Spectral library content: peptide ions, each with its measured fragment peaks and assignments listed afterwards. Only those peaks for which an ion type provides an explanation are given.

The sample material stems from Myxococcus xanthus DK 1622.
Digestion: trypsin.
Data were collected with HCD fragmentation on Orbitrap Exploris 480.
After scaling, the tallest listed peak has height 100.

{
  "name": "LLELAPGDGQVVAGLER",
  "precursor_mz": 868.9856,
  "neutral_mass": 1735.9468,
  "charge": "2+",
  "mz": [314.1712, 356.2180, 427.2553, 469.3008, 474.2677, 512.3466, 540.3392, 545.3040, 599.3140, 634.8328, 644.3746, 743.4381, 871.4981, 928.5209, 1043.5552, 1100.5643, 1179.6147, 1180.5959, 1197.6219, 1268.6561, 1381.7445, 1510.7878],
  "i": [7, 22, 19, 7, 3, 6, 7, 4, 32, 6, 3, 2, 2, 9, 3, 4, 1, 2, 100, 16, 5, 2],
  "ion": ["int. ELA", "b3", "int. LELA", "b4", "y4", "a5", "b5", "y5", "y12²⁺", "y13²⁺", "y6", "y7", "y8", "y9", "y10", "y11", "y12-H2O", "y12-NH3", "y12", "y13", "y14", "y15"]
}
Conf.: fairly high, 90%

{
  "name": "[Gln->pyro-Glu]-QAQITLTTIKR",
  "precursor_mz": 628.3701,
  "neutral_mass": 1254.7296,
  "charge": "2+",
  "mz": [283.1397, 303.2140, 311.1354, 396.2266, 416.7684, 424.2190, 507.2559, 517.3497, 525.2688, 618.3936, 620.3451, 731.4784, 832.5262, 945.6125],
  "i": [6, 10, 100, 15, 19, 13, 21, 11, 18, 45, 8, 46, 90, 15],
  "ion": ["a3", "y2", "b3", "a4", "y7²⁺", "b4", "b5-H2O", "y4", "b5", "y5", "b6-H2O", "y6", "y7", "y8"]
}
Conf.: high, 99%

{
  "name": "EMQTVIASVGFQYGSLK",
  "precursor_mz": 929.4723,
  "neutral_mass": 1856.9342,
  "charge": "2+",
  "mz": [347.2293, 371.1404, 389.1499, 472.1848, 490.1995, 567.3148, 571.2535, 589.2665, 842.4369, 899.4592, 981.5148, 998.5358, 1085.5642, 1156.6034, 1269.6869, 1368.7572, 1469.8025],
  "i": [15, 13, 10, 30, 11, 13, 38, 18, 14, 49, 11, 19, 54, 84, 100, 17, 15],
  "ion": ["y3", "b3-H2O", "b3", "b4-H2O", "b4", "y5", "b5-H2O", "b5", "y7", "y8", "y9-NH3", "y9", "y10", "y11", "y12", "y13", "y14"]
}
Conf.: high, 99%

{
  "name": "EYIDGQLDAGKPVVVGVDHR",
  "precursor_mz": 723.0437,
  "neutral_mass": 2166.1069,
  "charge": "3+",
  "mz": [265.1187, 275.1030, 286.1382, 293.1136, 296.1974, 301.1144, 312.1784, 341.6852, 388.1871, 406.1957, 414.1985, 427.2051, 489.2808, 503.2141, 526.2732, 560.2328, 581.8401, 583.2964, 617.3586, 674.8715, 682.3641, 688.2932, 731.4132, 781.4335, 786.9342, 795.4466, 801.3831, 823.9529, 872.4645, 872.9603, 880.5042, 881.4698, 929.5032, 938.0099, 977.5547, 1162.6677],
  "i": [100, 19, 5, 59, 6, 14, 92, 8, 14, 5, 10, 5, 21, 9, 5, 5, 6, 42, 15, 25, 33, 7, 33, 24, 6, 7, 6, 46, 7, 12, 7, 83, 6, 51, 80, 8],
  "ion": ["a2", "b2-H2O", "int. IDG", "b2", "int. PVV", "int. DGQ", "y2", "y6²⁺", "b3-H2O", "b3", "int. IDGQ", "y3", "y9²⁺", "b4-H2O", "y4", "b5-H2O", "y11²⁺", "y5", "y12²⁺", "y13²⁺", "y6", "b6-H2O", "y14²⁺", "y7", "y15-NH3²⁺", "y15²⁺", "b7-H2O", "y16²⁺", "y17-H2O²⁺", "y17-NH3²⁺", "y8", "y17²⁺", "y18-NH3²⁺", "y18²⁺", "y9", "y11"]
}
Conf.: high, 99%